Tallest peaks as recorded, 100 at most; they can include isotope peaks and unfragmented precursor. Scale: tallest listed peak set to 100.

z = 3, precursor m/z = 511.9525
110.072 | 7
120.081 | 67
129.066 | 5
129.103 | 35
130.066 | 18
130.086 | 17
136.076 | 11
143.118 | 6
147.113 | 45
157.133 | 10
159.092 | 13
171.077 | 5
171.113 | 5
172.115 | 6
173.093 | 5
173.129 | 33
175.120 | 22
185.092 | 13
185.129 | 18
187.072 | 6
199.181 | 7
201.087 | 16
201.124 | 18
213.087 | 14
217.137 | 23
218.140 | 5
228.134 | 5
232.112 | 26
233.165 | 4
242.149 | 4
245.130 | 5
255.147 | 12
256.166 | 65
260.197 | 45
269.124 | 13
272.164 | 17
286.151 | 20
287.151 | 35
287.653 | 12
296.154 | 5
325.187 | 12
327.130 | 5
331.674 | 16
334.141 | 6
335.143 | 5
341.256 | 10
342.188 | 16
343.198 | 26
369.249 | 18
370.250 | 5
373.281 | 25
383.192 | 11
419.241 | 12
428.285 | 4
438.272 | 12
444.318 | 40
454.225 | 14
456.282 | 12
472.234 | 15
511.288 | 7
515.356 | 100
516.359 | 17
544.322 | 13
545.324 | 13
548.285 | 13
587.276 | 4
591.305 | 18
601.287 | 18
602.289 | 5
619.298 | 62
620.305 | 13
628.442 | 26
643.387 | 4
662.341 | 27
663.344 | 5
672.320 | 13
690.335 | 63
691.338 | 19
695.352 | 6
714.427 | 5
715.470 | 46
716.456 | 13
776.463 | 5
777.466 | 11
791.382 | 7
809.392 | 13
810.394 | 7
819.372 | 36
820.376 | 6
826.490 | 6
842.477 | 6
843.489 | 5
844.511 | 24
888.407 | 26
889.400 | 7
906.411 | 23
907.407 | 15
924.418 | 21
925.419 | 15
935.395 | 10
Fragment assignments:
  515.356 y5+
  120.081 Imm-F
  256.166 internal-LAA
  690.335 b5+
  619.298 b4+
  715.470 y7+
  260.197 y2+
  147.113 y1+
  444.318 y4+
  819.372 b6+
  129.103 y1-H2O+
  173.129 internal-SL-CO
  662.341 a5+
  343.198 internal-SLAA
  888.407 b7-H2O+
  628.442 y6+
  373.281 y3+
  844.511 y8+
  906.411 b7+
  286.151 b2+
  691.338 b5+ iso1
  369.249 internal-LAAL
  601.287 b4-H2O+
  591.305 a4+
  201.124 internal-SL
  185.129 internal-LA
  516.359 y5+ iso1
  130.086 y1-NH3+
  201.087 internal-AE
  472.234 b3+
  907.407 b7+ iso1
  159.092 Imm-W
  620.305 b4+ iso1
  672.320 b5-H2O+
  269.124 b2-NH3+
  157.133 internal-LA-CO
  791.382 a6+
  820.376 b6+ iso1
  602.289 b4-H2O+ iso1
  173.093 internal-AE-CO
  663.344 a5+ iso1
  370.250 internal-LAAL iso1
Sequence: ERWFAESLAALLK, high, 99%
Modified residues: none
Molecular formula: C72H112N18O19
Precursor error: +0.4 ppm
Explained intensity: 65%
Bond coverage: 11 of 12
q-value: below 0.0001
Protein's organism: Myxococcus xanthus

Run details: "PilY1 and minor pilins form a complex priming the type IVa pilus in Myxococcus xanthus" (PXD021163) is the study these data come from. Derived from Myxococcus xanthus DK 1622. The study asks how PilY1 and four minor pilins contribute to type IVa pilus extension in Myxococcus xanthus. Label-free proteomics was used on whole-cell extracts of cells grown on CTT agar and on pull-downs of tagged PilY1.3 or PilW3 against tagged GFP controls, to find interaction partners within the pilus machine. Sample details: strain: DK1622 derivative. The peptides come from proteins digested with trypsin. Measurements were performed with Q Exactive as the instrument.